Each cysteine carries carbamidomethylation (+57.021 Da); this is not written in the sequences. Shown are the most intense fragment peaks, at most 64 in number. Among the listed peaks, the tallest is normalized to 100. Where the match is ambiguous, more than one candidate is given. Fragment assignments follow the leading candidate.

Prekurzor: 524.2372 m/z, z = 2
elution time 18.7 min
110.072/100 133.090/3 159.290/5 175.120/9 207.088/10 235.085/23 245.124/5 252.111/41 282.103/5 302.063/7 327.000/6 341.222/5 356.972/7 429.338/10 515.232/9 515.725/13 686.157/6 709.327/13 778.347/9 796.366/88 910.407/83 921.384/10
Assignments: 175.120 [y_1], 709.327 [y_6], 796.366 [y_7], 910.407 [y_8], 252.111 [b_2], 245.124 [y_2-NH3], 778.347 [y_7-H2O], 235.085 [b_2-NH3], 515.232 [precursor-H2O^2+], 515.725 [precursor-NH3^2+], 110.072 [immonium H]
Putative IDs:
1. HNSWSSSSR | secure
Modifications: none; Molecular formula: C42H62N16O16; Mass error: +6.6 ppm; Matched intensity: 84%; Cleavages seen: 4 of 8; From protein: Enhancer of mRNA-decapping protein 3 (EDC3, Q96F86); Protein positions: 159-167

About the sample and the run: Sampled organism(s): Homo sapiens. The peptides come from proteins digested with trypsin. Tandem mass spectra were obtained by HCD.